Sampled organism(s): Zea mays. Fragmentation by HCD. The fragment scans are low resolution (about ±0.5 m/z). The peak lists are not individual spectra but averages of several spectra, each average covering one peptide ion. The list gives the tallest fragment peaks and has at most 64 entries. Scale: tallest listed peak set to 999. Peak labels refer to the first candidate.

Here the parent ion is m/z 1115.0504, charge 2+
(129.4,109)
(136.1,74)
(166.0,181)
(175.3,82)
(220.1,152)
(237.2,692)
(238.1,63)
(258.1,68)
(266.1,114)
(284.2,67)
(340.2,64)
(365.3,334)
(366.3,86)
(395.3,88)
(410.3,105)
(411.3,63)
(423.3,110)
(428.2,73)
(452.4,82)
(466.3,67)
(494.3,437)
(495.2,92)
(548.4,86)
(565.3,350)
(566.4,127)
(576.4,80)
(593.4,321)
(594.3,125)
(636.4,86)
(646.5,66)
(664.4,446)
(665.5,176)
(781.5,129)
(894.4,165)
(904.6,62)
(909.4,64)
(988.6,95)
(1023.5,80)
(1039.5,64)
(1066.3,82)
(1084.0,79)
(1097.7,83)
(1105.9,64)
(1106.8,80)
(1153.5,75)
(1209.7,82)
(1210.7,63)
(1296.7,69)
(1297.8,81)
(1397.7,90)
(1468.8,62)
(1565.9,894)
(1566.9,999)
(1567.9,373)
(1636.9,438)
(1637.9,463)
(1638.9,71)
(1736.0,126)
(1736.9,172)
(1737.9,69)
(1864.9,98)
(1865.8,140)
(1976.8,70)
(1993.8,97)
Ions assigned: y(1) +R (175.3) | y(3) +YG (395.3) | y(4) +G (452.4) | y(5) +L (565.3) | y(7) +SE (781.5) | y(8) +I (894.4) | y(9) +E (1023.5) | y(10) +W (1209.7) | y(11) +S (1296.7) | y(12) +T (1397.7) | y(13) +A (1468.8) | y(14) +P (1565.9) | y(15) +A (1636.9) | y(16) +V (1736.0) | y(17) +E (1864.9) | b(2) +VH (237.2) | b(3) +Q (365.3) | b(4) +E (494.3) | b(5) +V (593.4) | b(6) +A (664.4) | y(5)-NH3 (548.4) | b(5)-NH3 (576.4) | b(6)-H2O (646.5) | a(4) (466.3) | a(6) (636.4) | imm. Y (136.1) | b(3) isotope (366.3) | b(4) isotope (495.2) | y(5) isotope (566.4) | b(5) isotope (594.3) | b(6) isotope (665.5) | y(10) isotope (1210.7) | y(14) isotope (1566.9) | y(15) isotope (1637.9) | y(17) isotope (1865.8)
Peptide candidates:
1) VHQEVAPATSWEISELGYGR, probability 99%
Monoisotopic mass: 2228.0862 Da | Share of listed intensity explained: 73% | Bonds covered: 16 of 19